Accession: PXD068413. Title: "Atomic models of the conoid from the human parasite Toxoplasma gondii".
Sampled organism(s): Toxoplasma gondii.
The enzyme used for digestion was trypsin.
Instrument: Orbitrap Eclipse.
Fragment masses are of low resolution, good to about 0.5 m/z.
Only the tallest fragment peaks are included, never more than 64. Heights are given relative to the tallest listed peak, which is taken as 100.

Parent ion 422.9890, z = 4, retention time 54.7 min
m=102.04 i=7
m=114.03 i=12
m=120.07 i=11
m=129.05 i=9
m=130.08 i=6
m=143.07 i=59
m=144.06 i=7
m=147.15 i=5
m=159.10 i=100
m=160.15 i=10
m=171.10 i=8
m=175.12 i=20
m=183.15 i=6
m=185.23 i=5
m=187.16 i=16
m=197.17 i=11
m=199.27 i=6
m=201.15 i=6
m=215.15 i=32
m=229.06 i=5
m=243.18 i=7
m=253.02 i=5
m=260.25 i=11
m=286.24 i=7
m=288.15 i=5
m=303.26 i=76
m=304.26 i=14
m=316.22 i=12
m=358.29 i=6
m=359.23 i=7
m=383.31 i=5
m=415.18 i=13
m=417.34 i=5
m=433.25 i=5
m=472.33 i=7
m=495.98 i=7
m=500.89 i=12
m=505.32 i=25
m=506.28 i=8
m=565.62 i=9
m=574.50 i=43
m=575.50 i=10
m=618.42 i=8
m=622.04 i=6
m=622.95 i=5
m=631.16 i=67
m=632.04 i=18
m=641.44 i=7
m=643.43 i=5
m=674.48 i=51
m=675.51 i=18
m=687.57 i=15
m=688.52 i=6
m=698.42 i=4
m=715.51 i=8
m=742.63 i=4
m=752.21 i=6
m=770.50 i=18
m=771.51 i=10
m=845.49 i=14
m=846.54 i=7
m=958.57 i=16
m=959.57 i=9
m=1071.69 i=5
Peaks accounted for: {"159.10": "a2", "303.26": "y2", "631.16": "y10++", "574.50": "y9++", "215.15": "b4++", "505.32": "y4", "175.12": "y1", "187.16": "b2", "687.57": "y11++", "845.49": "b7", "316.22": "b3", "500.89": "y8++", "120.07": "immonium F", "506.28": "y4 iso1", "715.51": "y6", "618.42": "y5", "286.24": "y2-NH3", "846.54": "b7 iso1", "752.21": "y12++", "622.04": "y10-H2O++", "358.29": "y6++", "288.15": "a3", "1071.69": "b9", "698.42": "y6-NH3"}
Peptide call: SVELLFREPLSDKR
Confidence: 99%
Not ruled out: none found
PTMs: none
Monoisotopic mass: 1687.9257 Da
Source protein: Myosin-B/C (O00936)
Order taken from the database: S1-V2, S11-D12